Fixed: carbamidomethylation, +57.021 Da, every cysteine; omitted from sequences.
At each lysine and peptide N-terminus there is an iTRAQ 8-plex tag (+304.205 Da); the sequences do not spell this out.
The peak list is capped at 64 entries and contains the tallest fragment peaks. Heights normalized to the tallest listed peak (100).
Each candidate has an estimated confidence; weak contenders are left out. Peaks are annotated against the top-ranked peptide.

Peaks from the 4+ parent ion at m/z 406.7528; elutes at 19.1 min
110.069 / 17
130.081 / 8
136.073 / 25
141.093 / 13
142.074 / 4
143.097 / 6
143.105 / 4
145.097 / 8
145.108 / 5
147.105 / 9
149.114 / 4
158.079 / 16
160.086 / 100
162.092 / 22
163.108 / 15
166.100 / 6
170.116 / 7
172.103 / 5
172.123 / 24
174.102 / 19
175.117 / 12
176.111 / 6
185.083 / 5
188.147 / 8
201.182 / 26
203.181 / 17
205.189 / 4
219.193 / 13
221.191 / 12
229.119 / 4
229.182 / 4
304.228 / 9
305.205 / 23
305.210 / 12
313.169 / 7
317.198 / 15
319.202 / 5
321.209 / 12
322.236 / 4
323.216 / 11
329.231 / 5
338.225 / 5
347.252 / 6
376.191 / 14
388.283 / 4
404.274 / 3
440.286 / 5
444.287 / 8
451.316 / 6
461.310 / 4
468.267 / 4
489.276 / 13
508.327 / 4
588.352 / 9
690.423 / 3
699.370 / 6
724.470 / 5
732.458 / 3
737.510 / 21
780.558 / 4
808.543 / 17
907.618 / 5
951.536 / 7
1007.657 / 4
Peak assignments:
mz,ion
175.117,y1
305.210,intact tag
376.191,y3
489.276,y4
588.352,y5
699.370,y6-H2O
737.510,b1
780.558,a2
808.543,b2
907.618,b3
Top candidate: KAVEVISNR, probability 0.90
Modifications: only the fixed ones | Chemical formula: C57[13C]14H126N20[15N]2O20 | Backbone bonds with an ion: 7 of 8 | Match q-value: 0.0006 | Taxon: Mus musculus | Observed mass: 1622.982 Da | Stretches of unproven order: S7-N8

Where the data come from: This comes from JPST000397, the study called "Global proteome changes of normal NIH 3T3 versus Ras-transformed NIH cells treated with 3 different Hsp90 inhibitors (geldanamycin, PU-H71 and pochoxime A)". The sample was sourced from Mus musculus. The sample: material: cultured fibroblast cells; time: 24 h treatment; medium: DMEM with 10% fetal bovine serum; mixed in run: normal NIH-3T3 and Ras-transformed NIH-3T3 cells treated with vehicle (DMSO), geldanamycin, PU-H71 or pochoxime A. Digest: trypsin. The experiment used TripleTOF 5600 as its mass spectrometer.